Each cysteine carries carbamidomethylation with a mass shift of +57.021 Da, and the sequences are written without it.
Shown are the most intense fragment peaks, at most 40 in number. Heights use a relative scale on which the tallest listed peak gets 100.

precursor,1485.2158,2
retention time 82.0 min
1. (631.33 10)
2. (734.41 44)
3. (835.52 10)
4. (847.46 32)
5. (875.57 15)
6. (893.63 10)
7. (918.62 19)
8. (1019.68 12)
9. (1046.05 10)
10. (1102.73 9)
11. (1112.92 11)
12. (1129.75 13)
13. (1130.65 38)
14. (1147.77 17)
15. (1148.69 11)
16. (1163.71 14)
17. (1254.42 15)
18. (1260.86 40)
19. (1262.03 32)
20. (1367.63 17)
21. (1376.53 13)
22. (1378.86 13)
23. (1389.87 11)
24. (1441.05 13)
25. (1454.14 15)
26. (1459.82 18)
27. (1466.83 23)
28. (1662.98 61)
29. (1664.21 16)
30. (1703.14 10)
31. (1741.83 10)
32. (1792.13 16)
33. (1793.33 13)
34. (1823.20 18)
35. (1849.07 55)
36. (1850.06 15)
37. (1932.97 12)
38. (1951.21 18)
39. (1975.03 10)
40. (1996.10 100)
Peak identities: {"734.41": "y6", "847.46": "y7", "918.62": "y8", "1019.68": "y9", "1147.77": "y10", "1260.86": "y11", "1389.87": "y12", "1662.98": "y14", "1792.13": "y15", "1849.07": "y16", "1996.10": "y17", "1376.53": "y25++", "875.57": "b9", "1951.21": "b18", "1129.75": "y10-H2O", "1130.65": "y10-NH3", "1459.82": "y13-NH3", "1441.05": "y26-H2O++", "1148.69": "y10 iso1", "1262.03": "y11 iso1", "1793.33": "y15 iso1", "1850.06": "y16 iso1"}
ID: AFIN(deam)GNTGVVFGEWSEIQTAIEENQSK (strong, 90%); AFINGN(deam)TGVVFGEWSEIQTAIEENQSK (very weak, 5%)
Formula: C131H197N33O46 | Monoisotopic mass: 2968.4090 Da | Bond coverage: 13 of 26 | From protein: 2,3,4,5-tetrahydropyridine-2,6-dicarboxylate N-acetyltransferase (dapH, O34981) | Protein positions: 41-67 | Species: Bacillus subtilis

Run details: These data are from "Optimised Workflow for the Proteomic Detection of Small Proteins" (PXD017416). Organism(s): Bacillus subtilis subsp. subtilis str. 168. Digest: trypsin. How were the ions fragmented? By CID. MS2 resolution: low (0.5 m/z tolerance).